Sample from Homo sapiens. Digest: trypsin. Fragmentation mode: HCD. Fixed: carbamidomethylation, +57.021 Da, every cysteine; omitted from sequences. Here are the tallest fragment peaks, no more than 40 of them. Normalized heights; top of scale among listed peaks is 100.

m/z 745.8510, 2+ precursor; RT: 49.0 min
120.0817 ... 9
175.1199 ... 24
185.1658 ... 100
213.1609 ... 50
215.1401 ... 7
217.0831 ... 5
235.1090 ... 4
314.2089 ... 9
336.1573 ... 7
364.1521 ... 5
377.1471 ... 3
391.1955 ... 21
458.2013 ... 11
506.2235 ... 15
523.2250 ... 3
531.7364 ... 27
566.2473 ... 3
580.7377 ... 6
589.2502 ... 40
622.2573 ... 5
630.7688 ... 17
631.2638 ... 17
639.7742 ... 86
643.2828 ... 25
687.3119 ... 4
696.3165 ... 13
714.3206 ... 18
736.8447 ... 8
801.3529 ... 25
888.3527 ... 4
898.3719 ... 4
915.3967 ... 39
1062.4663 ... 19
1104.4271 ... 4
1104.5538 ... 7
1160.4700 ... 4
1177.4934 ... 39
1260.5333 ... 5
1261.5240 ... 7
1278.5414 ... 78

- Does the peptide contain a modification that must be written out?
  Yes. Mods: deamidation on N4.

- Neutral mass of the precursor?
  Using (m/z − 1.00728) × 2, the mass is 1489.687 Da.

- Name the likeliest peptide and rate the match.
  VITN(+0.98)FNSAHDTDR
Match confidence: near certain, 99%

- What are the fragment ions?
  a2	185.17
y11++	639.77
y11	1278.54
b2	213.16
y10++	589.25
y8	915.40
y10	1177.49
y9++	531.74
y7	801.35
y5	643.28
y1	175.12
y3	391.20
y9	1062.47
y6	714.32
y11-NH3++	631.26
y11-H2O++	630.77
y4	506.22
y12++	696.32
y8++	458.20
b3	314.21
immonium F	120.08
parent-H2O++	736.84
IT internal	215.14
y11-NH3	1261.52
y10-NH3++	580.74
TN(+0.98) internal	217.08
y11-H2O	1260.53
TN(+0.98)F internal	364.15
y8-NH3	898.37
y10-NH3	1160.47
y12-H2O++	687.31
y9-NH3++	523.23
N(+0.98)FN internal	377.15